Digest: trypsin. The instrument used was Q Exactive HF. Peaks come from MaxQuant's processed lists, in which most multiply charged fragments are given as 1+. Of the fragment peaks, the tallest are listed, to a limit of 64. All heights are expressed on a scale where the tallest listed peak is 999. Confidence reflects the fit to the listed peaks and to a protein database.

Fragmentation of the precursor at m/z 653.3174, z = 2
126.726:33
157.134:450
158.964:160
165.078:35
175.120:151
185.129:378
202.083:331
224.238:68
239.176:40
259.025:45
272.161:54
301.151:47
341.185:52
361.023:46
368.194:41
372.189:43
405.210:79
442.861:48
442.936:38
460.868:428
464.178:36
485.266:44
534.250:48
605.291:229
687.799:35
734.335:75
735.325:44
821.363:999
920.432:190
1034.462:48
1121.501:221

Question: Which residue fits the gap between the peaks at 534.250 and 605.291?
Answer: Difference 71.041, in line with alanine (A) (residue mass 71.037).

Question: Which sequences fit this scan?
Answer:
  LASNVSEAETER, very high, 99%

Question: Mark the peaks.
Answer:
y(7) 821.36
a(2) 157.13
b(2) 185.13
internal SN 202.08
y(5) 605.29
y(10) 1121.50
y(8) 920.43
y(1) 175.12
y(3) 405.21
y(6) 734.34
b(3) 272.16
y(4) 534.25
y(9) 1034.46
internal SNV 301.15
b(5) 485.27
internal ASNV 372.19
b(4)-H2O 368.19

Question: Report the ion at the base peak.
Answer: That peak, m/z 821.363, is y(7): the last 7 residues (SEAETER), charge 1+.

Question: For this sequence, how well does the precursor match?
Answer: Theory gives m/z 653.3177; the error is then -0.4 ppm.

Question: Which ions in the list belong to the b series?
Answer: b2, b3 and b5.